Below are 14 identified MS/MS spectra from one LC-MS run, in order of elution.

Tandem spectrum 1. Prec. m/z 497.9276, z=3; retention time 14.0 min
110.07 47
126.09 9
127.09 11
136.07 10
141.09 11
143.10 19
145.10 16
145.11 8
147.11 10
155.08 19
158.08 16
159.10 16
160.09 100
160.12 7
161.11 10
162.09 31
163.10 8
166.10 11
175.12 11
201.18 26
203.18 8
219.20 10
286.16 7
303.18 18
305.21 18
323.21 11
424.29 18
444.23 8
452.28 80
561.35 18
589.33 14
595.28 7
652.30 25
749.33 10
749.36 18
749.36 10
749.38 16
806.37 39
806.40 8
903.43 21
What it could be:
- [iTRAQ8plex]-FHPGPGYEQR | almost certain, 99%
Calculated mass: 1490.7573 Da; Protein: Prostaglandin F2 receptor negative regulator (Ptgfrn, Q9WV91)
What each peak is:
- H immonium, 110.07
- internal PG-28, 127.09
- Y immonium, 136.07
- internal PG, 155.08
- y1, 175.12
- y2-17, 286.16
- y2, 303.18
- whole tag, 305.21
- a1, 424.29
- b1, 452.28
- a2, 561.35
- y4, 595.28
- y5, 652.30
- y6, 749.36
- y7, 806.37
- y8, 903.43

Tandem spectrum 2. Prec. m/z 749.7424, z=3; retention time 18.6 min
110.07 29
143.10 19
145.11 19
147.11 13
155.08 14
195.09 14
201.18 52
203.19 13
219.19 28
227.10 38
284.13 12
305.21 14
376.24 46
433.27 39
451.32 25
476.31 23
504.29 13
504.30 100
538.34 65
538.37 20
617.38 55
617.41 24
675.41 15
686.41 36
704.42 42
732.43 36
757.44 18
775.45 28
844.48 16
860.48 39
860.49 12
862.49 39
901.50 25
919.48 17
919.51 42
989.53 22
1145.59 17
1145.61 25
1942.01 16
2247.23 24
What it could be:
- [iTRAQ8plex]-AGAISASGPELEGAGHSK[iTRAQ8plex] | almost certain, 99%
Calculated mass: 2246.2116 Da; Protein: AHNAK nucleoprotein (Ahnak, E9Q616)
What each peak is:
- H immonium, 110.07
- internal GP, 155.08
- internal PE, 227.10
- whole tag, 305.21
- b1, 376.24
- b2, 433.27
- y1, 451.32
- a3, 476.31
- b3, 504.30
- y2, 538.34
- b4, 617.38
- y3, 675.41
- b5-18, 686.41
- b5, 704.42
- y4, 732.43
- b6-18, 757.44
- b6, 775.45
- b7-18, 844.48
- y6, 860.49
- b7, 862.49
- b8-18, 901.50
- b8, 919.51
- y7, 989.53
- b10, 1145.61

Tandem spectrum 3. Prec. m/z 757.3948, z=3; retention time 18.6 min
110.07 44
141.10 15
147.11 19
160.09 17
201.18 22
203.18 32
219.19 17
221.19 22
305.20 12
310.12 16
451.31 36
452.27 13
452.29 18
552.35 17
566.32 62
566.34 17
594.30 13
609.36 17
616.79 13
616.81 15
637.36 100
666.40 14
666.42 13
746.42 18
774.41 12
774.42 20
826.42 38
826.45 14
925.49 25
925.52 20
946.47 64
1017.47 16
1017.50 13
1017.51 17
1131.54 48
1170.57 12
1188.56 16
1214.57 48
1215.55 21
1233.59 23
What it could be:
- [iTRAQ8plex]-FNAHGDANTIVC[Carbamidomethyl]NTK[iTRAQ8plex] | almost certain, 99%
Calculated mass: 2269.1735 Da; Protein: Galectin-1 (Lgals1, P16045)
What each peak is:
- H immonium, 110.07
- internal HGD, 310.12
- y1, 451.31
- b1, 452.29
- y2, 552.35
- b2, 566.32
- a3, 609.36
- b9^2+, 616.81
- b3, 637.36
- y3, 666.42
- a4, 746.42
- b4, 774.42
- y4, 826.45
- y5, 925.52
- b6, 946.47
- b7, 1017.51
- b8, 1131.54
- b9-18, 1214.57
- b9-17, 1215.55

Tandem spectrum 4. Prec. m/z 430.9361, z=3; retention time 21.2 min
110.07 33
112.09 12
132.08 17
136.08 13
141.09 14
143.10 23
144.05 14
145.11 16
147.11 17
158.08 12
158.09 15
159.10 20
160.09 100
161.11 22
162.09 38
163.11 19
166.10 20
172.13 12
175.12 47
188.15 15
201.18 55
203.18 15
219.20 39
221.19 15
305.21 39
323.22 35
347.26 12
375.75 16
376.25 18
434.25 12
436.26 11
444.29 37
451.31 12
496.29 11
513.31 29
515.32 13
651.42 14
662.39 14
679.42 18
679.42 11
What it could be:
- [iTRAQ8plex]-RAFVPQLR | highly likely, 90%
Calculated mass: 1289.7875 Da; Protein: SWI/SNF-related matrix-associated actin-dependent regulator of chromatin subfamily A member 4 (Smarca4, Q3TKT4)
What each peak is:
- y1-17, 158.09
- y1, 175.12
- whole tag, 305.21
- y4-17, 496.29
- y4, 513.31
- b2-17, 515.32
- a3, 651.42
- b3-17, 662.39
- b3, 679.42

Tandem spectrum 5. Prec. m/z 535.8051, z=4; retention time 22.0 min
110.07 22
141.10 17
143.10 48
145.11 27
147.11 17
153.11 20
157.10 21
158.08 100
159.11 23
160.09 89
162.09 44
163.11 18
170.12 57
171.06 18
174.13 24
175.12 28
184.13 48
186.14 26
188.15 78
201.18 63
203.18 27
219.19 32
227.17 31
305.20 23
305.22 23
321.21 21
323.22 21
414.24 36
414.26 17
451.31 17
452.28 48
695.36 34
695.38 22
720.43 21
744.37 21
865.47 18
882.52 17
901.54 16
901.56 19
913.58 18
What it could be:
- [iTRAQ8plex]-FQDLGVK[iTRAQ8plex]NSEPAAR | highly likely, 90%
Calculated mass: 2139.1898 Da; Protein: Septin-9 (Septin9, Q80UG5)
What each peak is:
- y1, 175.12
- y4, 414.24
- b1, 452.28
- b3, 695.36
- y7, 744.37
- b5, 865.47

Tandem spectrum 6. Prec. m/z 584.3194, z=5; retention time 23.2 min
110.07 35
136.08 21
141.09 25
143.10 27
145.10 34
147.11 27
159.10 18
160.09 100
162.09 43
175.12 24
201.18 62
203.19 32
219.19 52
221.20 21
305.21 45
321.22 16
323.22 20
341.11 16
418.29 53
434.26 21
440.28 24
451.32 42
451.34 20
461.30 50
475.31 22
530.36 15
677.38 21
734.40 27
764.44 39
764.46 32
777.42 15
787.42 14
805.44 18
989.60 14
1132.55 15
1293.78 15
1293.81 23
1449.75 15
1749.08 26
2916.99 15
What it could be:
- [iTRAQ8plex]-LGSDGAEESMETLPK[iTRAQ8plex]PSEK[iTRAQ8plex] | highly likely, 90%
Calculated mass: 2916.5518 Da; Protein: Nucleolar RNA helicase 2 (Ddx21, Q9JIK5)
What each peak is:
- whole tag, 305.21
- b1, 418.29
- y1, 451.32
- b2, 475.31
- b4, 677.38
- b5, 734.40
- y4, 764.44
- b6-18, 787.42
- b6, 805.44
- b9-18, 1132.55
- y6, 1293.81

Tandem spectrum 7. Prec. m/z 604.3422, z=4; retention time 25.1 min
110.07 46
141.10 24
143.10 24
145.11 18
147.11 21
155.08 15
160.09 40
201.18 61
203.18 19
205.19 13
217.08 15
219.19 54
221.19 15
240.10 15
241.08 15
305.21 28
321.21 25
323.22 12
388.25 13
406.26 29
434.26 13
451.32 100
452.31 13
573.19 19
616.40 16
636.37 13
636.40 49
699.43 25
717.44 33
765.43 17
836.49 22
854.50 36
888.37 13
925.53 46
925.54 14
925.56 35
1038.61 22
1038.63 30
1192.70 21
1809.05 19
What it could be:
- [iTRAQ8plex]-TPLTHALPGLSEQEGQK[iTRAQ8plex] | almost certain, 99%
Calculated mass: 2413.3426 Da; Protein: Glypican-1 (Gpc1, Q9QZF2)
What each peak is:
- H immonium, 110.07
- internal PG, 155.08
- internal SE, 217.08
- whole tag, 305.21
- b1, 406.26
- y1, 451.32
- b3, 616.40
- y3, 636.40
- b4-18, 699.43
- b4, 717.44
- y4, 765.43
- b5-18, 836.49
- b5, 854.50
- b6, 925.54
- b7, 1038.63
- b9, 1192.70

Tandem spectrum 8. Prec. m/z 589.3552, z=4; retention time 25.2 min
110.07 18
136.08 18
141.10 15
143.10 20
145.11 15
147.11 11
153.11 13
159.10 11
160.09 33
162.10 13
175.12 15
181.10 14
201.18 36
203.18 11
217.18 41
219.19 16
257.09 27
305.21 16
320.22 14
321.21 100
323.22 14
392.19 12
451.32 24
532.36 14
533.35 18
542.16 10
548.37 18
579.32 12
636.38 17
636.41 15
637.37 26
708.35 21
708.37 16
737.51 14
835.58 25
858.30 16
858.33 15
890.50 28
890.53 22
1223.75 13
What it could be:
- [iTRAQ8plex]-K[iTRAQ8plex]VTQGTLQPTLYQIR | highly likely, 90%
Calculated mass: 2353.3943 Da; Protein: Protein flightless-1 homolog (Flii, Q9JJ28)
What each peak is:
- Y immonium, 136.08
- y1, 175.12
- whole tag, 305.21
- b4^2+, 533.35
- y4, 579.32
- b1, 737.51
- y7, 890.50
- b6, 1223.75

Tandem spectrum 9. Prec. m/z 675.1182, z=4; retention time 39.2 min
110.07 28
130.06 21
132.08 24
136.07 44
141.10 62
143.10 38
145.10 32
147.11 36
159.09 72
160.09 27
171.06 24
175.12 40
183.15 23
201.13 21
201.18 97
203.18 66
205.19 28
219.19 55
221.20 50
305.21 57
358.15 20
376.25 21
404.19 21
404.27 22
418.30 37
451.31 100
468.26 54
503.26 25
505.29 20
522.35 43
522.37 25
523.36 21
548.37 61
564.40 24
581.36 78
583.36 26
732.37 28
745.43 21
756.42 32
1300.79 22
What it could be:
- [iTRAQ8plex]-LK[iTRAQ8plex]WMQSELNVEEVVNDR | highly likely, 90%
Calculated mass: 2696.4417 Da; Protein: Protein MIX23 (Mix23, Q8R3Q6)
What each peak is:
- W immonium, 159.09
- y1, 175.12
- y3, 404.19
- b1, 418.30
- y4, 503.26

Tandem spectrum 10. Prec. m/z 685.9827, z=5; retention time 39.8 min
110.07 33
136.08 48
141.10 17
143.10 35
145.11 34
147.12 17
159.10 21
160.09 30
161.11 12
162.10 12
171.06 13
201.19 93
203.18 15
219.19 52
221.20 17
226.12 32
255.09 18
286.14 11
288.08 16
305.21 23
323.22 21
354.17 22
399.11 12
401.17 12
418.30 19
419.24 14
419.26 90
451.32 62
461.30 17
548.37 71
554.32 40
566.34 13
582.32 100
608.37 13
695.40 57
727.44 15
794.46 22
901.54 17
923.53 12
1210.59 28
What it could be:
- [iTRAQ8plex]-NYIVEDGDIIFFK[iTRAQ8plex]FNTPQQPK[iTRAQ8plex] | highly likely, 90%
Calculated mass: 3424.8799 Da; Protein: Obg-like ATPase 1 (Ola1, Q9CZ30)
What each peak is:
- Y immonium, 136.08
- internal PQ, 226.12
- internal DGD, 288.08
- whole tag, 305.21
- internal PQQ, 354.17
- b1, 419.26
- y1, 451.32
- y2, 548.37
- a2, 554.32
- b2, 582.32
- b3, 695.40
- internal FFK[iTRAQ8plex], 727.44
- b4, 794.46
- y5, 901.54
- b5, 923.53
- b8, 1210.59

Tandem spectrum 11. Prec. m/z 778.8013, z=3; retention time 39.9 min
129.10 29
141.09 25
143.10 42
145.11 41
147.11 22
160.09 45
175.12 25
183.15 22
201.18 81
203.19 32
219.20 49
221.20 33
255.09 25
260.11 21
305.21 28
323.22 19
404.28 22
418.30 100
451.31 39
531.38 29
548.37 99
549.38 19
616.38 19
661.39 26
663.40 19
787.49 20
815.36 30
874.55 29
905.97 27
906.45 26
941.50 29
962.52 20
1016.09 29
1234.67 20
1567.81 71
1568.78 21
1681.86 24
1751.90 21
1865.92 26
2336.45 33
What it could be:
- [iTRAQ8plex]-LIQQQLEK[iTRAQ8plex]ELNTLR | highly likely, 90%
Calculated mass: 2333.3892 Da; Protein: Signal recognition particle receptor subunit beta (Srprb, P47758)
What each peak is:
- y1, 175.12
- b1, 418.30
- b2, 531.38
- y5, 616.38
- b4, 787.49

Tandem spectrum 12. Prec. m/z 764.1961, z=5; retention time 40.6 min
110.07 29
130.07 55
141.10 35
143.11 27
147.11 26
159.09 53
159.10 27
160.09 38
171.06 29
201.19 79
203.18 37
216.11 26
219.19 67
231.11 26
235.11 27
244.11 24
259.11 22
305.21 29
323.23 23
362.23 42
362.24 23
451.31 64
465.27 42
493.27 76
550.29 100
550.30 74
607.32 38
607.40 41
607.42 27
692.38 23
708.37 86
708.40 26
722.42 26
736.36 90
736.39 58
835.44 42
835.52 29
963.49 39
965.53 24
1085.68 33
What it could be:
- [iTRAQ8plex]-GMGWVQFSSQEELQNALQQEHHIIDGVK[iTRAQ8plex] | highly likely, 90%
Calculated mass: 3815.9515 Da; Protein: SRA stem-loop-interacting RNA-binding protein, mitochondrial (Slirp, Q9D8T7)
What each peak is:
- H immonium, 110.07
- W immonium, 159.09
- b1, 362.23
- y1, 451.31
- a2, 465.27
- b2, 493.27
- b3, 550.30
- y3, 607.40
- a4, 708.37
- y4, 722.42
- b4, 736.36
- b5, 835.44
- y5, 835.52
- b6, 963.49
- y7, 1085.68

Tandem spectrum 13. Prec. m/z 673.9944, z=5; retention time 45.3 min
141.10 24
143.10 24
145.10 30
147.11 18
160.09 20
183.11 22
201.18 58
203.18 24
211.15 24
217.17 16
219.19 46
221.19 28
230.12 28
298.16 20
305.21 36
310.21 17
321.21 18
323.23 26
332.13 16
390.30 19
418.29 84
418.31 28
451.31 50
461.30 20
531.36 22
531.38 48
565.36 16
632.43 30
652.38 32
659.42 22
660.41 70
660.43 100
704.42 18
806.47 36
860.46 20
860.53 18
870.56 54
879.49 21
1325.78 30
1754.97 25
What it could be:
- [iTRAQ8plex]-LLEPLVTQVTTLVNTNSK[iTRAQ8plex]GPSNK[iTRAQ8plex] | highly likely, 90%
Calculated mass: 3364.9698 Da; Protein: Catenin alpha-1 (Ctnna1, P26231)
What each peak is:
- whole tag, 305.21
- internal PLV, 310.21
- a1, 390.30
- b1, 418.29
- y1, 451.31
- b2, 531.38
- y2, 565.36
- a3, 632.43
- y3, 652.38
- b3, 660.43
- y5, 806.47
- b5, 870.56
- y7, 1325.78

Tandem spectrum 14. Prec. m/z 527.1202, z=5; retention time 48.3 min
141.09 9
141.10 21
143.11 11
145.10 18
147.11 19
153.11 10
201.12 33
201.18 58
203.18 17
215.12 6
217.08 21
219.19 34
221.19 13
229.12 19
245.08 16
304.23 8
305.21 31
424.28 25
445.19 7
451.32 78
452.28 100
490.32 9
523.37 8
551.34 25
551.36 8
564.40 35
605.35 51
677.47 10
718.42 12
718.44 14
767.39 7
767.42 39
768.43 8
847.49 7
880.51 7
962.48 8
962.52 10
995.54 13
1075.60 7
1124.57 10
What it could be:
- [iTRAQ8plex]-FVTDIDELGK[iTRAQ8plex]DLLLK[iTRAQ8plex] | almost certain, 99%
Calculated mass: 2630.5663 Da; Protein: Cyclin-dependent kinase 6 (Cdk6, Q64261)
What each peak is:
- a1, 424.28
- internal TDID, 445.19
- y1, 451.32
- b1, 452.28
- b2, 551.34
- y2, 564.40
- internal GK[iTRAQ8plex]D, 605.35
- y3, 677.47
- b4, 767.42
- b5, 880.51
- b6, 995.54
- b7, 1124.57

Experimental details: Derived from Mus musculus. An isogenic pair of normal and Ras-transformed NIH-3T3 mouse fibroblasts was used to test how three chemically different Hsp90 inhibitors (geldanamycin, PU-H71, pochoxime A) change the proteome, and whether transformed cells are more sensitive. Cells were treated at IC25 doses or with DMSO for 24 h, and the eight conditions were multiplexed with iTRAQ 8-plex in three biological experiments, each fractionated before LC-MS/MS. Sample details: material: cultured fibroblast cells; time: 24 h treatment; medium: DMEM with 10% fetal bovine serum; mixed in run: normal NIH-3T3 and Ras-transformed NIH-3T3 cells treated with vehicle (DMSO), geldanamycin, PU-H71 or pochoxime A. Cleaved with trypsin. MS used: TripleTOF 5600.